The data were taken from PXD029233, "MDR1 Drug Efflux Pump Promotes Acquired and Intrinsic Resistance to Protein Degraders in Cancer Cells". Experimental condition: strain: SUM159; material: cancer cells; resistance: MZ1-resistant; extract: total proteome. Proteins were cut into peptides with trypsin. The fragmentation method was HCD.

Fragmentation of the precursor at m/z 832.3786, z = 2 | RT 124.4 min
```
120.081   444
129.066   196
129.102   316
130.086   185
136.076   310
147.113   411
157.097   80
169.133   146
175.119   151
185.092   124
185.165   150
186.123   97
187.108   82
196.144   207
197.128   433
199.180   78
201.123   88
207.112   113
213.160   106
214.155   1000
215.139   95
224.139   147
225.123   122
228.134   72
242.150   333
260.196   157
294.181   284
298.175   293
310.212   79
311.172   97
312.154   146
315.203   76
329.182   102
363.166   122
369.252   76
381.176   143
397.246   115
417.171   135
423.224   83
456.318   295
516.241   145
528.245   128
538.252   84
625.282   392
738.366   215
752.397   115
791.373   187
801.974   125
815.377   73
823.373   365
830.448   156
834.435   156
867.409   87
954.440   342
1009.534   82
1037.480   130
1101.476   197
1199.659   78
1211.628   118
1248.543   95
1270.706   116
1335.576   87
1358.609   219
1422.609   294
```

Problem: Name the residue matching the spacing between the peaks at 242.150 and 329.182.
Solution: Measured gap 87.032 versus residue mass 87.032: a match to serine (S).

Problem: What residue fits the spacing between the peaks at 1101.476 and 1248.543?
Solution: The step is 147.067; phenylalanine (F) has residue mass 147.068 and matches it.

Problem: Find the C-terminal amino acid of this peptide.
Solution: That is lysine (K).

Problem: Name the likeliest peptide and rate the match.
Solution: QISSFM[Oxidation]SEISDEFK (high, 99%)

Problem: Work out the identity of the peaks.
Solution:
* 214.155 = a2
* 120.081 = imm F
* 147.113 = y1
* 625.282 = y5
* 823.373 = p-H2O²⁺
* 954.440 = y8
* 242.150 = b2
* 129.102 = y1-H2O
* 1422.609 = y12
* 294.181 = y2
* 1358.609 = y12-CH4SO
* 738.366 = y6
* 1101.476 = y9
* 130.086 = y1-NH3
* 224.139 = b2-H2O
* 312.154 = b3-NH3
* 1037.480 = y9-CH4SO
* 225.123 = b2-NH3
* 329.182 = b3
* 311.172 = b3-H2O
* 1248.543 = y10
* 201.123 = int(IS)
* 1335.576 = y11
* 867.409 = y7
* 538.252 = y4
* 423.224 = y3